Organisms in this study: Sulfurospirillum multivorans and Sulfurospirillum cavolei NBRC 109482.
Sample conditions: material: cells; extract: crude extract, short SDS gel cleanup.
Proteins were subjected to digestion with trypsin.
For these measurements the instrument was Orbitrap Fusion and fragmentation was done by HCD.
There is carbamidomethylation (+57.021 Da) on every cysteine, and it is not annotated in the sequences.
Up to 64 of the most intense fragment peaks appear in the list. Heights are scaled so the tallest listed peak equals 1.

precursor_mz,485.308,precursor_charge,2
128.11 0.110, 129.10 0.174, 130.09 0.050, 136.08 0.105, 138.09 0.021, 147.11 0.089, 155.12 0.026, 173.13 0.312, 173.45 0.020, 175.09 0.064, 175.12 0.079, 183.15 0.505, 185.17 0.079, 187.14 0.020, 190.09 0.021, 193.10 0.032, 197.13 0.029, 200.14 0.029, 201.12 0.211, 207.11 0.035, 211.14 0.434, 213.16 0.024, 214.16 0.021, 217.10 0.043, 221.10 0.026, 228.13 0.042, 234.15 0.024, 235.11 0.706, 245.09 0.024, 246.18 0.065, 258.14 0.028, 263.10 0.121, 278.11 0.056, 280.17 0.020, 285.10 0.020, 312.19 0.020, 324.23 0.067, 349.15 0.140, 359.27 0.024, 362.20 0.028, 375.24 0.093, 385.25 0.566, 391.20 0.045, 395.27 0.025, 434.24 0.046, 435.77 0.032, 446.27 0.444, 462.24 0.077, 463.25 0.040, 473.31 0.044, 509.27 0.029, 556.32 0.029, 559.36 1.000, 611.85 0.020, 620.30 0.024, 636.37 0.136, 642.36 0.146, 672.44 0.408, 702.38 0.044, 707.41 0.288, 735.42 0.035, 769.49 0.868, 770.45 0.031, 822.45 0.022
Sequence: VTPLIASLR
Confidence: 99%
Modifications: none | Molecular formula: C44H80N12O12 | Matched intensity: 60% | Protein match: Glutamate synthase [NADPH] large chain (gltB, A0AA86DZ09) | Order taken from the database: S7-L8
Labelled peaks:
128.11 0.110 (unknown), 129.10 0.174 (unknown), 130.09 0.050 (unknown), 136.08 0.105 (unknown), 138.09 0.021 (unknown), 147.11 0.089 (unknown), 155.12 0.026 (unknown), 173.13 0.312 (a2), 173.45 0.020 (unknown), 175.09 0.064 (unknown), 175.12 0.079 (y1), 183.15 0.505 (int. PL-28), 185.17 0.079 (unknown), 187.14 0.020 (unknown), 190.09 0.021 (unknown), 193.10 0.032 (unknown), 197.13 0.029 (unknown), 200.14 0.029 (unknown), 201.12 0.211 (b2), 207.11 0.035 (unknown), 211.14 0.434 (int. PL), 213.16 0.024 (unknown), 214.16 0.021 (unknown), 217.10 0.043 (unknown), 221.10 0.026 (unknown), 228.13 0.042 (unknown), 234.15 0.024 (unknown), 235.11 0.706 (unknown), 245.09 0.024 (unknown), 246.18 0.065 (unknown), 258.14 0.028 (unknown), 263.10 0.121 (unknown), 278.11 0.056 (unknown), 280.17 0.020 (b3-18), 285.10 0.020 (unknown), 312.19 0.020 (int. TPL), 324.23 0.067 (int. PLI), 349.15 0.140 (unknown), 359.27 0.024 (unknown), 362.20 0.028 (unknown), 375.24 0.093 (y3), 385.25 0.566 (y7^2), 391.20 0.045 (unknown), 395.27 0.025 (int. PLIA), 434.24 0.046 (unknown), 435.77 0.032 (y8^2), 446.27 0.444 (y4), 462.24 0.077 (unknown), 463.25 0.040 (unknown), 473.31 0.044 (unknown), 509.27 0.029 (unknown), 556.32 0.029 (unknown), 559.36 1.000 (y5), 611.85 0.020 (unknown), 620.30 0.024 (unknown), 636.37 0.136 (unknown), 642.36 0.146 (unknown), 672.44 0.408 (y6), 702.38 0.044 (unknown), 707.41 0.288 (unknown), 735.42 0.035 (unknown), 769.49 0.868 (y7), 770.45 0.031 (unknown), 822.45 0.022 (unknown)